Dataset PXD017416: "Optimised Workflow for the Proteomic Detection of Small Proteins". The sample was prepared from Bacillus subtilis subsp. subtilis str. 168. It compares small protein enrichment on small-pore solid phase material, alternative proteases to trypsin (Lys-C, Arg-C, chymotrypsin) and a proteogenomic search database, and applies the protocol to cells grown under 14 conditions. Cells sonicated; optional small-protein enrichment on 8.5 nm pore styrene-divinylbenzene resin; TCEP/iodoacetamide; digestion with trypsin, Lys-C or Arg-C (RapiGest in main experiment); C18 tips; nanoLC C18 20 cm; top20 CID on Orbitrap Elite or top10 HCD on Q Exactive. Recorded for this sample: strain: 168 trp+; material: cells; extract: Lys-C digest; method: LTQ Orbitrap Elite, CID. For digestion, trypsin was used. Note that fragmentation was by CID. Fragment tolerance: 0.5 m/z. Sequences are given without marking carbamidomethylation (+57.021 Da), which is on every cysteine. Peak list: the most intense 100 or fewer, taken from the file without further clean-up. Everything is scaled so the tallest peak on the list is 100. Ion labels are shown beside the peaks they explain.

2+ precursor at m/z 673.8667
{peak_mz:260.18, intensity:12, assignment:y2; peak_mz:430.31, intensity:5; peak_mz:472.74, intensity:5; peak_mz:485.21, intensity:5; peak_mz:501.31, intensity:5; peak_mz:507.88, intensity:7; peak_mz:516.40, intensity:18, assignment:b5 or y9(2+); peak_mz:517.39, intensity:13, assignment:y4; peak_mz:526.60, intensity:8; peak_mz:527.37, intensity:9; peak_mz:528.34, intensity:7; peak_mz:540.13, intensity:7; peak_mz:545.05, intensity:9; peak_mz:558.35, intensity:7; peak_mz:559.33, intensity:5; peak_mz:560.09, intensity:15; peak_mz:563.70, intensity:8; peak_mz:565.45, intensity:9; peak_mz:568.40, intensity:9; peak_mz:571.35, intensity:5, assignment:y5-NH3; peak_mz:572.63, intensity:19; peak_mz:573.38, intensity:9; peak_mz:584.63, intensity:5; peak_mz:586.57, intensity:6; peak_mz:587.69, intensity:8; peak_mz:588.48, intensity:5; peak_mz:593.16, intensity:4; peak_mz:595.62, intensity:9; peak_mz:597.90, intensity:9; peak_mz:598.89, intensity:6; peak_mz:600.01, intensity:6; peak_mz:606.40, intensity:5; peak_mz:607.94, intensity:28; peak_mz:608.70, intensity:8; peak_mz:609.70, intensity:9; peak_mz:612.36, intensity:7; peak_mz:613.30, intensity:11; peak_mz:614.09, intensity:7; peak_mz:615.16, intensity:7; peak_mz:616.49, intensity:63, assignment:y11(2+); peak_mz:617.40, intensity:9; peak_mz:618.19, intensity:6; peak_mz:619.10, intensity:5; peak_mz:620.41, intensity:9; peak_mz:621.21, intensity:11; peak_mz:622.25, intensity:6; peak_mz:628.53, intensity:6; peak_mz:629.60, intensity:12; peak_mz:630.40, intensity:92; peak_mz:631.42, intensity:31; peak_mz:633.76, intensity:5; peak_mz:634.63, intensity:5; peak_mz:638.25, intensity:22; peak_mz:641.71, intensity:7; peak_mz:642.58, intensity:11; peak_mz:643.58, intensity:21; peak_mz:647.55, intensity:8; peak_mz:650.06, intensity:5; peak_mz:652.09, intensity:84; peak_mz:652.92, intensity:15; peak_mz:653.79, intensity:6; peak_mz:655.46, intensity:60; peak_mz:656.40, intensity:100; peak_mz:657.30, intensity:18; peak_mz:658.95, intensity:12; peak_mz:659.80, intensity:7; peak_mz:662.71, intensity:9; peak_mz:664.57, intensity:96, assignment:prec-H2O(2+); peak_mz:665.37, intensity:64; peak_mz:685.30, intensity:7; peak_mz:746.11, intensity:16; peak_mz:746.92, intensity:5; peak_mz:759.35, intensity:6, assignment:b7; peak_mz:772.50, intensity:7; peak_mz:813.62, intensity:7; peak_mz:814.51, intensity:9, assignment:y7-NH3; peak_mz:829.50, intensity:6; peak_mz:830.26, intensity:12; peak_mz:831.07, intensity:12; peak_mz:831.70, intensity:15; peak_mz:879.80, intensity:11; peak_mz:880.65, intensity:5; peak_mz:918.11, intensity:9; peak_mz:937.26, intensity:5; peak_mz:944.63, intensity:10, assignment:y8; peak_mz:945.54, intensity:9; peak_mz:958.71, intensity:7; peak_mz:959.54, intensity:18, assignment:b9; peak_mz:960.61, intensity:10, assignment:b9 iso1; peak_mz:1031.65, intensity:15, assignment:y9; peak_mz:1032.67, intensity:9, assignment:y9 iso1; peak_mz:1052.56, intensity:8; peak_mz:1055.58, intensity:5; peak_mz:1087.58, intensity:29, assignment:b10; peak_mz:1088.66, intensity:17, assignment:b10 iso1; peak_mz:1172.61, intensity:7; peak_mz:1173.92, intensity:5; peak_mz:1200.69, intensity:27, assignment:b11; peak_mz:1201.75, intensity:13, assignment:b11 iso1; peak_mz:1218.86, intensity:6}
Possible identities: {"DSISLSRAEQLK": "99%"}
Modifications: none
Error: -1.0 ppm
Share of listed intensity explained: 25%
Backbone bonds with an ion: 8 of 11
Source protein: Putative dipeptidase YkvY (ykvY, O31689)
Position in protein: 105-116
Observed mass: 1345.719 Da
Order not fixed by the main ion series: S2-I3, L5-R7